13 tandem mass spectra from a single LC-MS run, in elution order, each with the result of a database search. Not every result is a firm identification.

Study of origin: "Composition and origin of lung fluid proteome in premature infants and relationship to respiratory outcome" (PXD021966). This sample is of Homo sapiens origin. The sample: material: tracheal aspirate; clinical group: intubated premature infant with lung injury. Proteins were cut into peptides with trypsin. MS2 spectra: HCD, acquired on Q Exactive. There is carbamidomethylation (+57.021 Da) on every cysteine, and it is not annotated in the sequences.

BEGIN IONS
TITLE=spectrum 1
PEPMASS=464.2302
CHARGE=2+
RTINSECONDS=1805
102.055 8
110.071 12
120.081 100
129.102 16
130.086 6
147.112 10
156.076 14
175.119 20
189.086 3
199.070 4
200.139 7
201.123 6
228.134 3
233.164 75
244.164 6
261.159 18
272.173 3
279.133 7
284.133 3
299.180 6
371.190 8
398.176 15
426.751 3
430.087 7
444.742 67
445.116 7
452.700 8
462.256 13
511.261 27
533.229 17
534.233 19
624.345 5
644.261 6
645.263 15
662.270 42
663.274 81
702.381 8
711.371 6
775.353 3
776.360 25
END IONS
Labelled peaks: 156.08 [y1] | 284.13 [y2] | 398.18 [y3] | 511.26 [y4] | 624.35 [y5] | 711.37 [y6] | 199.07 [b2-H2O] | 102.06 [a1] | 189.09 [a2] | 110.07 [Imm-H]
Possible peptides:
1. ESSLLNQH (good)

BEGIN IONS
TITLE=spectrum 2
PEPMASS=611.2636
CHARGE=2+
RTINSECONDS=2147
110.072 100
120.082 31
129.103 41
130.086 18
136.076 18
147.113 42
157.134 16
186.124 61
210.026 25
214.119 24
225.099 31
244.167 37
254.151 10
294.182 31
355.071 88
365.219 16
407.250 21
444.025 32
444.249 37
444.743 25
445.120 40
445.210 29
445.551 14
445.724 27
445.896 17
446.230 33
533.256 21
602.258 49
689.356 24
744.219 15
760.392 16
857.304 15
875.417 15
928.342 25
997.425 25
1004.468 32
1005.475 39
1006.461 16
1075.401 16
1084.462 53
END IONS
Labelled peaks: 147.11 [y1] | 294.18 [y2] | 365.22 [y3] | 997.43 [y8] | 1084.46 [y9] | 225.10 [b2] | 744.22 [b6] | 857.30 [b7] | 928.34 [b8] | 1075.40 [b9] | 129.10 [y1-H2O] | 130.09 [y1-NH3] | 602.26 [prec-H2O++] | 110.07 [Imm-H] | 120.08 [Imm-F]
Possible peptides:
1. HSEDDCLAFK (firm)

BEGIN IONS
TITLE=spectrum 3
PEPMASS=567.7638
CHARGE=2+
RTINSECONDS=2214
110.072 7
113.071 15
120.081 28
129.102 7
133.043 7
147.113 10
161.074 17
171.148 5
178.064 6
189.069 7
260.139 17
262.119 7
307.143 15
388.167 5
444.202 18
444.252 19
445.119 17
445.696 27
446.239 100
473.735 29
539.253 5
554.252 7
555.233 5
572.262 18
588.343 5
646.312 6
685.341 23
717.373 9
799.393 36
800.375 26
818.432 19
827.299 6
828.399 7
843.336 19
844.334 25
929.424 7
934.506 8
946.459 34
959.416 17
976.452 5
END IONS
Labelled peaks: 147.11 [y1] | 307.14 [y2] | 444.20 [y3] | 572.26 [y4] | 685.34 [y5] | 799.39 [y6] | 946.46 [y7] | 473.74 [y7++] | 539.25 [y8++] | 189.07 [b2] | 129.10 [y1-H2O] | 554.25 [y4-H2O] | 555.23 [y4-NH3] | 929.42 [y7-NH3] | 161.07 [a2] | 110.07 [Imm-H] | 120.08 [Imm-F] | 133.04 [Imm-C(cam)]
Possible peptides:
1. GMFNIQHCK (firm)

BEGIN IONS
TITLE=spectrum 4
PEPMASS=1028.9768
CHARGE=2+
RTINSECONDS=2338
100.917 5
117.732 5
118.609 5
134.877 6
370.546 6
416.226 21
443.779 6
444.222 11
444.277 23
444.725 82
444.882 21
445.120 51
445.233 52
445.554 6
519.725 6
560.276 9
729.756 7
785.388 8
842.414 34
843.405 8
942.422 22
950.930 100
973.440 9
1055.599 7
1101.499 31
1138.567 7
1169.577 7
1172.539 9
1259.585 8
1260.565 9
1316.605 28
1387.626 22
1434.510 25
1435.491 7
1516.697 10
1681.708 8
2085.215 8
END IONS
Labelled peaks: 416.23 [y4] | 560.28 [y6] | 785.39 [y8] | 842.41 [y9] | 973.44 [y10] | 1101.50 [y12] | 1172.54 [y13] | 1259.59 [y14] | 1316.61 [y15] | 1387.63 [y16] | 950.93 [y22++] | 942.42 [y22-NH3++]
Possible peptides:
1. GVP(+15.99)GNTGAAGSAGAMGPQGSP(+15.99)GAR (speculative)

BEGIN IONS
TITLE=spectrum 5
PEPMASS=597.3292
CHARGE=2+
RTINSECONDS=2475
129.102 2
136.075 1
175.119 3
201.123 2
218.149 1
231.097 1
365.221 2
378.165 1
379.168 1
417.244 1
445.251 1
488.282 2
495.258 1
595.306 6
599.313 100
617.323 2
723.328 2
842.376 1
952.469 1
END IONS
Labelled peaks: 175.12 [y1] | 952.47 [y8] | 136.08 [Imm-Y]
Possible peptides:
1. KLEAEIATYR (tentative)

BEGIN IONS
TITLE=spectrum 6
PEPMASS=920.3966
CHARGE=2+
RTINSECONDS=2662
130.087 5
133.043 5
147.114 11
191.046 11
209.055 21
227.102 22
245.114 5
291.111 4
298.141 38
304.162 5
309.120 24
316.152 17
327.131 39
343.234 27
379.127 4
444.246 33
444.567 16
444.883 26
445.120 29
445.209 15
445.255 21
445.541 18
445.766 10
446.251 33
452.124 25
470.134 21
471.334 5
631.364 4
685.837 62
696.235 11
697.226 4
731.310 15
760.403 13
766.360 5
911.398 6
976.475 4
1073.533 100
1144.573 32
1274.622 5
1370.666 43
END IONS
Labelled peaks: 147.11 [y1] | 343.23 [y3] | 471.33 [y4] | 631.36 [y5] | 760.40 [y6] | 976.48 [y8] | 1073.53 [y9] | 1144.57 [y10] | 1370.67 [y12] | 685.84 [y12++] | 209.06 [b2] | 470.13 [b4] | 696.24 [b6] | 130.09 [y1-NH3] | 191.05 [b2-H2O] | 452.12 [b4-H2O] | 911.40 [prec-H2O++] | 227.10 [int. PE] | 298.14 [int. PEA] | 731.31 [int. PTDECK] | 133.04 [Imm-C(cam)]
Possible peptides:
1. EGTCPEAPTDECKPVK plus a sodium ion in place of a proton (+21.982 Da), site not determined (good)

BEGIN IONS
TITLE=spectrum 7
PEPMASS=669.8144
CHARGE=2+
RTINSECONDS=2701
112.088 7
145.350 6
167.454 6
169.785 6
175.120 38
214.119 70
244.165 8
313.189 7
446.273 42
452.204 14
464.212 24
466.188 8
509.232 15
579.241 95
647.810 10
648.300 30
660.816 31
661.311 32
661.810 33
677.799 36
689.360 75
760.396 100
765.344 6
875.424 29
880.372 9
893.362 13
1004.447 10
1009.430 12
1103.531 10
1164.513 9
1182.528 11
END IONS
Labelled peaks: 175.12 [y1] | 446.27 [y4] | 689.36 [y7] | 760.40 [y8] | 875.42 [y9] | 214.12 [b2] | 313.19 [b3] | 464.21 [b4] | 579.24 [b5] | 893.36 [b9] | 1164.51 [b12] | 1009.43 [y10-NH3] | 660.82 [prec-H2O++] | 661.31 [prec-NH3++] | 112.09 [Imm-R-NH3] | 661.81 [prec-NH3++ isotope]
Possible peptides:
1. VNVEDAGGETLGR plus a sodium ion in place of a proton (+21.982 Da), site not determined (good)

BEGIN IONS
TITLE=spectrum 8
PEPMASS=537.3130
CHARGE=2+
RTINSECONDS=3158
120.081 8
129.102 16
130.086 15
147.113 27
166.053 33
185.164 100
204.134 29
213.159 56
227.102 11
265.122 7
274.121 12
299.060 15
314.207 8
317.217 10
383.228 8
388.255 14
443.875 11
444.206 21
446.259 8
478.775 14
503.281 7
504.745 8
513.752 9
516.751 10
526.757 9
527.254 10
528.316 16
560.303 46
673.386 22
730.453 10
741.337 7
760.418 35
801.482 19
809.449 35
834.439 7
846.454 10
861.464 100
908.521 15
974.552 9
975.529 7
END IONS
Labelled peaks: no ion series assigned
Possible peptides: unassigned

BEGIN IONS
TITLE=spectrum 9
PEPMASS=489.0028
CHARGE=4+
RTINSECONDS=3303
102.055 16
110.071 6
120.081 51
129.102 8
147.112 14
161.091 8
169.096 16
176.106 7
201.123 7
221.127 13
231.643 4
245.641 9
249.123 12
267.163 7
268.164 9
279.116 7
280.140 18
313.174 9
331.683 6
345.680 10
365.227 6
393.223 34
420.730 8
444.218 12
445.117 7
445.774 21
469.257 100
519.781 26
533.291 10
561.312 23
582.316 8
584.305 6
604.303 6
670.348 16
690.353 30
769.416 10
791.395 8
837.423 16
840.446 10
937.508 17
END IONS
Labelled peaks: no ion series assigned
Possible peptides: no reliable match

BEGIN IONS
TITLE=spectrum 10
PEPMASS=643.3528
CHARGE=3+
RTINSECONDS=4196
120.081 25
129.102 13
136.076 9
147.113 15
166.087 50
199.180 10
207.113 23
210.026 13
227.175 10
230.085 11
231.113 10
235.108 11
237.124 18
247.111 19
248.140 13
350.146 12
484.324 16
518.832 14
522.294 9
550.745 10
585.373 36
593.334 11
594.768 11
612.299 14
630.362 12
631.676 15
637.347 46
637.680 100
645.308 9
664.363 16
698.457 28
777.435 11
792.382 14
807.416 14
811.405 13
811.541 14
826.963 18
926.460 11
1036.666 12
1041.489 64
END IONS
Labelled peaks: 484.32 [y4] | 585.37 [y5] | 698.46 [y6] | 811.54 [y7] | 1036.67 [y9] | 518.83 [y9++] | 777.44 [y13++] | 826.96 [y14++] | 550.75 [b9-NH3++] | 248.14 [a2] | 637.35 [prec-H2O+++] | 637.68 [prec-NH3+++] | 199.18 [int. LL-CO] | 227.18 [int. LL] | 120.08 [Imm-F]
Possible peptides:
1. QFVEQHTPQLLTLVPR, carrying a sodium ion in place of a proton (+21.982 Da) at an undetermined site (tentative)

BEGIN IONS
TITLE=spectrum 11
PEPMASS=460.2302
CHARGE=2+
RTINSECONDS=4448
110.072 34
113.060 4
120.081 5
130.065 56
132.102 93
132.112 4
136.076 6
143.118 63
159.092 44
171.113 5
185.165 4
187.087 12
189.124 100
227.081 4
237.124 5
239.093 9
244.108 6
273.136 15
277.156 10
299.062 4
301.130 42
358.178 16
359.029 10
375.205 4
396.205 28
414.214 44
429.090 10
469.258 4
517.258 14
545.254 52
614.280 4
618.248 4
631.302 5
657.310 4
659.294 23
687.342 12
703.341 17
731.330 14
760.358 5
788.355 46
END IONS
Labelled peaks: 132.10 [y1] | 189.12 [y2] | 375.21 [y3] | 301.13 [b2] | 414.21 [b3] | 545.25 [b4] | 731.33 [b5] | 788.36 [b6] | 171.11 [y2-H2O] | 396.21 [b3-H2O] | 517.26 [a4] | 703.34 [a5] | 760.36 [a6] | 244.11 [int. WG] | 277.16 [int. YL] | 110.07 [Imm-H] | 136.08 [Imm-Y] | 159.09 [Imm-W]
Possible peptides:
1. HYLMWGL (good)

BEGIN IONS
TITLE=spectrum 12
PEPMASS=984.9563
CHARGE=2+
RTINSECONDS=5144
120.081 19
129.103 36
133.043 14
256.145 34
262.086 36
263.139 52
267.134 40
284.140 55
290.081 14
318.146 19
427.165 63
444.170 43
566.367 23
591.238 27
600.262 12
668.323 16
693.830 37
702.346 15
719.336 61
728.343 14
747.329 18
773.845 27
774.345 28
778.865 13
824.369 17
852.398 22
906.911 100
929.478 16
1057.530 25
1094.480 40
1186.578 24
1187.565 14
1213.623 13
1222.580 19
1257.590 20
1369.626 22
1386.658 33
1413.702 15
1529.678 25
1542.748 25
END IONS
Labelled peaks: 267.13 [y2] | 427.17 [y3] | 1094.48 [y9] | 1222.58 [y10] | 1529.68 [y12] | 906.91 [y14++] | 600.26 [b5] | 747.33 [b6] | 1213.62 [b10] | 1413.70 [b12] | 1542.75 [b13] | 129.10 [a2] | 719.34 [a6] | 444.17 [int. PWC] | 591.24 [int. PWCF] | 668.32 [int. PLQEAE] | 120.08 [Imm-F] | 133.04 [Imm-C(cam)]
Possible peptides:
1. GVPWCFKPLQEAECTF (firm)

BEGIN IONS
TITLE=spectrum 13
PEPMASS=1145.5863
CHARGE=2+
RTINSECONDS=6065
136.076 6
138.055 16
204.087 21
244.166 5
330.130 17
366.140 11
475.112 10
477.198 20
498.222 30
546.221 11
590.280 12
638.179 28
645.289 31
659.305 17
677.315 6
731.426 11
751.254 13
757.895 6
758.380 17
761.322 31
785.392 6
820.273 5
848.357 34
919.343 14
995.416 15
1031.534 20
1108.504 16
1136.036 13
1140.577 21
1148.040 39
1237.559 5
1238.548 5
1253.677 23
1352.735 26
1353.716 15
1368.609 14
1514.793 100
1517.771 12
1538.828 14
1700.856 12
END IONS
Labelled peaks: 731.43 [y7] | 1031.53 [y10] | 1514.79 [y14] | 757.90 [y14++] | 1700.86 [y16] | 330.13 [b3] | 477.20 [b4] | 590.28 [b5] | 677.32 [b6] | 659.31 [b6-H2O] | 758.38 [b7-H2O]
Possible peptides:
1. DDVFLSVPCILGQN(+0.98)GISDLVK (good)